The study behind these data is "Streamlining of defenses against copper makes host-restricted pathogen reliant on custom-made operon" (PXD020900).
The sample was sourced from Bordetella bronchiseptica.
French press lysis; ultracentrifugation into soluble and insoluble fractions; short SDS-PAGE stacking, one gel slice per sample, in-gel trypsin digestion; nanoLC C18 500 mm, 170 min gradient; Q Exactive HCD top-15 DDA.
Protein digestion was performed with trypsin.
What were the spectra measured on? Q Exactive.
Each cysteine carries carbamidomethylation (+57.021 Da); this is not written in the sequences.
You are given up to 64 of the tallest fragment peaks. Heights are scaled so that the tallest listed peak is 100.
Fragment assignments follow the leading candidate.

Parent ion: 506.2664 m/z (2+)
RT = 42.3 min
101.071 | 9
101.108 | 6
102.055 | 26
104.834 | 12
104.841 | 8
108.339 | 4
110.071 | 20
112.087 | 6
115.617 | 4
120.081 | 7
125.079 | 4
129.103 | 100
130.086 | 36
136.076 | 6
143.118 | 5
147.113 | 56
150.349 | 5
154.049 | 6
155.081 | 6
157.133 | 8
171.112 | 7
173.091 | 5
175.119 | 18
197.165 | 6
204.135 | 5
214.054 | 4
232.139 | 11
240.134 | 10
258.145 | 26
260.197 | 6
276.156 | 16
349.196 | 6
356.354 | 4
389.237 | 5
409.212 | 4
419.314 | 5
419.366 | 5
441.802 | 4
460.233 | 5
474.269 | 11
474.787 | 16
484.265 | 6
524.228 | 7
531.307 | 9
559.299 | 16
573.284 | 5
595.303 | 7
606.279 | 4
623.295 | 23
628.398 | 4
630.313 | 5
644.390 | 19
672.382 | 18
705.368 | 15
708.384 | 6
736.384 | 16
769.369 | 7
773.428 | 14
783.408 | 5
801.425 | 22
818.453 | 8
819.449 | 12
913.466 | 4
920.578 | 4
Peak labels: y1 147.113, y2 276.156, y3 389.237, y6 708.384, b4 524.228, b5 623.295, b6 736.384, y1-H2O 129.103, y1-NH3 130.086, y2-H2O 258.145, b4-CH4SO 460.233, b5-CH4SO 559.299, b6-CH4SO 672.382, b7-CH4SO 801.425, a5 595.303, precursor-CH4SO++ 474.269, immonium K 101.108, immonium E 102.055, immonium R-NH3 112.087, immonium Y 136.076
Best candidate: RM(+15.99)YGVLEK (confident)
Modified residues: oxidation on M2; Calculated monoisotopic mass: 1010.5219 Da; Precursor mass error: -3.6 ppm; Bonds covered: 5 of 7; Protein: Small ribosomal subunit protein uS4 (rpsD, P0A4C6); Position in protein: 64-71; Precursor neutral mass: 1010.518 Da